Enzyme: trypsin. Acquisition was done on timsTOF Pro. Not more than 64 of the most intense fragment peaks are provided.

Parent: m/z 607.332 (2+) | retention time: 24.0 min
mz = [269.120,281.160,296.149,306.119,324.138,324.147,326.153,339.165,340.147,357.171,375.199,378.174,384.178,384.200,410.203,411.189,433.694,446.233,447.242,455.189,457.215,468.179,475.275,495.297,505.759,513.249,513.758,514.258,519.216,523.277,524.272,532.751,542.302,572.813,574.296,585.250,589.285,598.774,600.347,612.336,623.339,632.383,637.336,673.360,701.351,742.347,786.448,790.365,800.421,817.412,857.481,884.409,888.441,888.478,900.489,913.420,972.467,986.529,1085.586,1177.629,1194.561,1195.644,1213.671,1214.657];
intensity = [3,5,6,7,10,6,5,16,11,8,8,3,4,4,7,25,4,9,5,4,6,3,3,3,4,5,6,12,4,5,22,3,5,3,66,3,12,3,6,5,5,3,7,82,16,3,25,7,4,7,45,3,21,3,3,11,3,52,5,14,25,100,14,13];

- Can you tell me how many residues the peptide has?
  Length: 11 residues.

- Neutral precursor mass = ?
  That works out to 1212.649 Da: (m/z − 1.00728) × 2.

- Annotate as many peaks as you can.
  y3 (375.199); y4 (446.233); y5 (574.296); y6 (673.360); y7 (786.448); y8 (857.481); y9 (986.529); y10 (1085.586); b3 (357.171); b3-H2O (339.165); b3-NH3 (340.147); b4-H2O (410.203); b4-NH3 (411.189); b5-H2O (523.277); b5-NH3 (524.272); b6-NH3 (623.339)

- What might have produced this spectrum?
  QVEALVQAEAR, probability 0.99

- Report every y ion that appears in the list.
  y3, y4, y5, y6, y7, y8, y9 and y10.